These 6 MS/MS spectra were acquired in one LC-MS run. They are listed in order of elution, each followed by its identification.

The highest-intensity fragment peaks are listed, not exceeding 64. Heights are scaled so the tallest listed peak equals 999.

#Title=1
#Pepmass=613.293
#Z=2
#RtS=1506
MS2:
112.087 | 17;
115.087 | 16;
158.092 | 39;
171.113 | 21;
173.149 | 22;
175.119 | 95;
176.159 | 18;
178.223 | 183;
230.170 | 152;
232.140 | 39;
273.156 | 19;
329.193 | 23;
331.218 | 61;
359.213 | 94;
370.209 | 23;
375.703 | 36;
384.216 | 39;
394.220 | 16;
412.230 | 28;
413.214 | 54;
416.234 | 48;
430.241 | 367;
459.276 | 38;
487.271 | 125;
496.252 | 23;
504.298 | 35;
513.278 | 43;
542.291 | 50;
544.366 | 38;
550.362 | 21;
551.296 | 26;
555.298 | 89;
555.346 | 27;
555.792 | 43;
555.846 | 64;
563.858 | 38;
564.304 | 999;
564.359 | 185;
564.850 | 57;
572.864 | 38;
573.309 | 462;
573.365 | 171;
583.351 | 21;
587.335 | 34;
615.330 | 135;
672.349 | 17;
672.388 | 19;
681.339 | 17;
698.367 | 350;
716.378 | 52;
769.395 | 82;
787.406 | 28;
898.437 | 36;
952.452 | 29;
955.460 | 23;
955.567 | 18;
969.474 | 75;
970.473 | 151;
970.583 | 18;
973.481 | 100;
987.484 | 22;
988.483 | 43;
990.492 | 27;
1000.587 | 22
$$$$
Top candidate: [TMT6plex]-EGAQT[Phospho]PTGR (99%)
Order not shown by the fragments: P6-T7
Explained peaks: 112.087 immonium R-NH3, 158.092 y(1)-NH3+, 175.119 y(1)+, 230.170 cleaved tag, 232.140 y(2)+, 331.218 a(1)+, 359.213 b(1)+, 412.230 y(4)-H2O+, 413.214 y(4)-NH3+, 416.234 b(2)+, 430.241 y(4)+, 459.276 a(3)+, 487.271 b(3)+, 513.278 y(5)-H3PO4+, 564.304 p-H3PO4++, 587.335 a(4)+, 615.330 b(4)+, 698.367 b(5)-H3PO4+, 769.395 y(8)-H3PO4+

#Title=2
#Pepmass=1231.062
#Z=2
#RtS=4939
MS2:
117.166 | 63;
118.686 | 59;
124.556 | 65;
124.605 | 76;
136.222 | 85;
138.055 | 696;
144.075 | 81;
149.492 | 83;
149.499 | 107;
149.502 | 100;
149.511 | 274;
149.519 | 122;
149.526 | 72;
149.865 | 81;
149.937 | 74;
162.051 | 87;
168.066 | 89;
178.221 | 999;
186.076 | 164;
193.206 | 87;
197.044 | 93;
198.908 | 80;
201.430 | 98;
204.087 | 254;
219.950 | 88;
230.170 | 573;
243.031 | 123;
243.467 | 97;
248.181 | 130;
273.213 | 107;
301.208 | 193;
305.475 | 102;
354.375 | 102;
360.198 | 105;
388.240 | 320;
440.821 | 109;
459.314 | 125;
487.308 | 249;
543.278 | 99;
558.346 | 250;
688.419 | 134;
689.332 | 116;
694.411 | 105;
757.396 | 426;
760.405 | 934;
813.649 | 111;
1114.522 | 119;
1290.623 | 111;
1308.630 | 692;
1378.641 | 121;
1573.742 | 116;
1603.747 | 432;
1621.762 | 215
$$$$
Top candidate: [TMT6plex]-ASVASDPES[Phospho]PPGGNEPAAASGQR (90%)
Order not shown by the fragments: S5-D6, P7-S9, G12-E15, P16-S20, G21-R23
Explained peaks: 230.170 cleaved tag, 273.213 a(1)+, 301.208 b(1)+, 360.198 y(3)+, 388.240 b(2)+, 459.314 a(3)+, 487.308 b(3)+, 558.346 b(4)+, 689.332 y(15)-H3PO4++, 757.396 y(8)+, 760.405 b(6)+, 1114.522 y(12)+, 1290.623 y(14)-H2O+, 1308.630 y(14)+, 1603.747 y(17)-H3PO4+

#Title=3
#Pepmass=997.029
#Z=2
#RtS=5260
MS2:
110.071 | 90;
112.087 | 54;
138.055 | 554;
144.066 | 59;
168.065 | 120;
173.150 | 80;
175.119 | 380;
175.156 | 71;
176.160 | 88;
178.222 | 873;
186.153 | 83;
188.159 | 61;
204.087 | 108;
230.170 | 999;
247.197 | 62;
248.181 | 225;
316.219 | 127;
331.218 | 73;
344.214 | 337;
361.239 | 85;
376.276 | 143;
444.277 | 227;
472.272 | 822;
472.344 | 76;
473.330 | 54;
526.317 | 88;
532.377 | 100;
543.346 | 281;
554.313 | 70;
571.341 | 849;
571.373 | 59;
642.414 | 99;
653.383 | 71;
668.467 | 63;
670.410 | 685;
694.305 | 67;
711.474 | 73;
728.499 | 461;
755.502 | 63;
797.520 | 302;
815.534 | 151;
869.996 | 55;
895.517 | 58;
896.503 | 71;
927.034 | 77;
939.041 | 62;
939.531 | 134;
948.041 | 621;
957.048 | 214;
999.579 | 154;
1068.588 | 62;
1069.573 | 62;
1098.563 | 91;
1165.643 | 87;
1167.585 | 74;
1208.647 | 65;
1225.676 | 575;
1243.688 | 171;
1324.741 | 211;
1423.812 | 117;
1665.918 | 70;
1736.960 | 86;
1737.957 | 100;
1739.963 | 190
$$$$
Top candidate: [TMT6plex]-NQVVPESDS[Phospho]PVK[TMT6plex]R (98%)
Order not shown by the fragments: P5-E6, S7-D8, P10-V11
Explained peaks: 112.087 immonium R-NH3, 175.119 y(1)+, 230.170 cleaved tag, 316.219 a(1)+, 344.214 b(1)+, 444.277 a(2)+, 472.272 b(2)+, 532.377 y(2)+, 543.346 a(3)+, 554.313 b(3)-NH3+, 571.341 b(3)+, 642.414 a(4)+, 653.383 b(4)-NH3+, 670.410 b(4)+, 711.474 y(4)-NH3+, 728.499 y(4)+, 797.520 y(5)-H3PO4+, 896.503 b(6)+, 948.041 p-H3PO4++, 999.579 y(7)-H3PO4+, 1098.563 b(8)+, 1167.585 b(9)-H3PO4+, 1225.676 y(9)-H3PO4+, 1324.741 y(10)-H3PO4+, 1423.812 y(11)-H3PO4+

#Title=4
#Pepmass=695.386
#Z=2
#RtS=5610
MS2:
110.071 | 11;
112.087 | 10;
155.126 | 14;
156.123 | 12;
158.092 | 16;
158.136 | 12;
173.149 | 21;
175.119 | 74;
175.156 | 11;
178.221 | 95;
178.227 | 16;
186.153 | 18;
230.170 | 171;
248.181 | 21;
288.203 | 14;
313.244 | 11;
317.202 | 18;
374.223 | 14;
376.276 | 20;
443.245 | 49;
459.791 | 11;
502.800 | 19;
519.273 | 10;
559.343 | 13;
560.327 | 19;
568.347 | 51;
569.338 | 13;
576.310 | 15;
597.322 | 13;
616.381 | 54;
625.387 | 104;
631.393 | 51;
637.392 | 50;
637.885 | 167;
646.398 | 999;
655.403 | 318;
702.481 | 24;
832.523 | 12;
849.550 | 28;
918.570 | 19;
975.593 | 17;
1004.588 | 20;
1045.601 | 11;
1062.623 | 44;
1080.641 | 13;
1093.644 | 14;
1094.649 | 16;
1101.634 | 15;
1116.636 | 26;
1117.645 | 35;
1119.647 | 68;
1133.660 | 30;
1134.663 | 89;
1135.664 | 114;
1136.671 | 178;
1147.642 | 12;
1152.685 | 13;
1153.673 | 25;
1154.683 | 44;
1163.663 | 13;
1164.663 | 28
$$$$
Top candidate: [TMT6plex]-SGS[Phospho]FGK[TMT6plex]LR (99%)
Order not shown by the fragments: G5-K6
Explained peaks: 112.087 immonium R-NH3, 158.092 y(1)-NH3+, 175.119 y(1)+, 230.170 cleaved tag, 288.203 y(2)+, 317.202 b(1)+, 374.223 b(2)+, 443.245 b(3)-H3PO4+, 459.791 y(6)-H3PO4++, 502.800 b(6)-H3PO4++, 559.343 b(7)-H3PO4++, 646.398 p-H3PO4++, 702.481 y(4)+, 832.523 y(5)-NH3+, 849.550 y(5)+, 918.570 y(6)-H3PO4+, 975.593 y(7)-H3PO4+, 1004.588 b(6)-H3PO4+

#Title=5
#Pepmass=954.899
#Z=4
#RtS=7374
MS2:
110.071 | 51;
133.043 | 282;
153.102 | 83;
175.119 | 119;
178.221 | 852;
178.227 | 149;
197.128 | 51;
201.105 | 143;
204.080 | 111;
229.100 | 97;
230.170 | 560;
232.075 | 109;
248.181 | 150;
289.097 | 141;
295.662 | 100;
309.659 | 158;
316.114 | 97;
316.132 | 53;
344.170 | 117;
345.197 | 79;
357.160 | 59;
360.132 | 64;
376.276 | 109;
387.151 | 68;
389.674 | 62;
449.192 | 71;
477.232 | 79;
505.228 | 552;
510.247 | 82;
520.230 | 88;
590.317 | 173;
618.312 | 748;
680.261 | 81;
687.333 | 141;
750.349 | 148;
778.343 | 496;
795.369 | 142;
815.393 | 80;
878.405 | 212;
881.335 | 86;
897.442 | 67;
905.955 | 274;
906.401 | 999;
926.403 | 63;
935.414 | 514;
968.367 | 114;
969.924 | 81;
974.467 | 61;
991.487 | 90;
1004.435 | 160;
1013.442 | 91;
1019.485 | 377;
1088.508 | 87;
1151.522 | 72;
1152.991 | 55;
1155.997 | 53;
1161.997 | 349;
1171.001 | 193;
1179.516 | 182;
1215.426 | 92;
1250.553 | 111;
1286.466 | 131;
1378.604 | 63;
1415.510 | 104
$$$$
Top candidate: [TMT6plex]-DC[Carbamidomethyl]LC[Carbamidomethyl]QLC[Carbamidomethyl]AQPMSSS[Phospho]PK[TMT6plex]EASC[Carbamidomethyl]SSNC[Carbamidomethyl]AGC[Carbamidomethyl]GR (95%)
Order not shown by the fragments: P10-S14, P15-K16, S19-C20, S22-N23, G26-G28
Explained peaks: 133.043 immonium C(cam), 175.119 y(1)+, 201.105 internal PM-CO, 204.080 internal C[Carbamidomethyl]A-CO, 229.100 internal PM, 230.170 cleaved tag, 232.075 internal C[Carbamidomethyl]A, 289.097 internal C[Carbamidomethyl]Q, 316.132 internal PMS, 345.197 b(1)+, 357.160 internal QPM, 360.132 internal C[Carbamidomethyl]AQ, 449.192 y(4)+, 477.232 a(2)+, 505.228 b(2)+, 520.230 y(5)+, 590.317 a(3)+, 618.312 b(3)+, 680.261 y(6)+, 750.349 a(4)+, 778.343 b(4)+, 878.405 a(5)+, 881.335 y(8)+, 906.401 b(5)+, 926.403 y(15)-H2O++, 935.414 y(15)++, 968.367 y(9)+, 969.924 y(16)-H3PO4++, 991.487 a(6)+, 1013.442 y(17)-H3PO4++, 1019.485 b(6)+, 1151.522 a(7)+, 1171.001 y(20)-H3PO4++, 1179.516 b(7)+, 1215.426 y(11)+, 1250.553 b(8)+, 1286.466 y(12)+, 1378.604 b(9)+, 1415.510 y(13)+

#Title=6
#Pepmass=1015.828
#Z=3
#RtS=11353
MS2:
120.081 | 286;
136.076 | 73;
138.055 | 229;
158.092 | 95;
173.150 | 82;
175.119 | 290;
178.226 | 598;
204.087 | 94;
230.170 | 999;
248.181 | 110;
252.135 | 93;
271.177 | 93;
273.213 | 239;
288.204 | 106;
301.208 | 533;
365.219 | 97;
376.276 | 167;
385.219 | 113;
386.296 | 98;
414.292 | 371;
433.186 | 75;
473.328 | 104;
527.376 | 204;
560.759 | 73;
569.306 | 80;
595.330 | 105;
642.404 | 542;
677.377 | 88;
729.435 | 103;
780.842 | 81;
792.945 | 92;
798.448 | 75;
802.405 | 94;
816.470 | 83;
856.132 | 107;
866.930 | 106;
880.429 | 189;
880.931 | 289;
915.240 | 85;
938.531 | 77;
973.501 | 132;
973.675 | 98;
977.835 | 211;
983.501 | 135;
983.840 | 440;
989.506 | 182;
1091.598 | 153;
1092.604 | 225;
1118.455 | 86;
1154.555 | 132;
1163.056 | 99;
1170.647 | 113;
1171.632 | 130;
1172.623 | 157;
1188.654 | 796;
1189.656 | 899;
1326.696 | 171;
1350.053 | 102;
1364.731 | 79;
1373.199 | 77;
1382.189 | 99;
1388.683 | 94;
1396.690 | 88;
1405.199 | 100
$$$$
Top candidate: [TMT6plex]-ALLDSSENC[Carbamidomethyl]DRLSS[Phospho]PPGLFGAFNIR (90%); else [TMT6plex]-ALLDSSENC[Carbamidomethyl]DRLS[Phospho]SPPGLFGAFNIR (5%)
Order not shown by the fragments: E7-L12, S13-S14, P16-F19, G20-N23
Explained peaks (best match): 120.081 immonium F, 158.092 y(1)-NH3+, 175.119 y(1)+, 230.170 cleaved tag, 252.135 internal PPG, 271.177 y(2)-NH3+, 273.213 a(1)+, 288.204 y(2)+, 301.208 b(1)+, 365.219 internal PPGL, 385.219 y(3)-NH3+, 386.296 a(2)+, 414.292 b(2)+, 527.376 b(3)+, 569.306 internal PPGLFG, 642.404 b(4)+, 677.377 y(6)+, 729.435 b(5)+, 802.405 b(12)++, 816.470 b(6)+, 880.429 b(14)-H3PO4++, 880.931 b(14)-H3PO4++ M+1, 1091.598 y(10)+, 1171.632 y(11)-NH3+, 1188.654 y(11)+, 1189.656 y(11)+ M+1

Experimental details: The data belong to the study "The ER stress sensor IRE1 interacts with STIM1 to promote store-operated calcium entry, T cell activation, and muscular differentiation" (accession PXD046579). Sampled organism(s): Mus musculus. Sample details: strain: mouse embryonic fibroblasts; material: cells; medium: 25 mM glucose medium; extract: Fe-NTA phosphopeptide enrichment; mixed genotypes: IRE1 knockout and IRE1 knockout with IRE1-HA re-expression. Proteolysis: trypsin. Acquisition details: instrument Orbitrap Fusion Lumos, fragmentation HCD.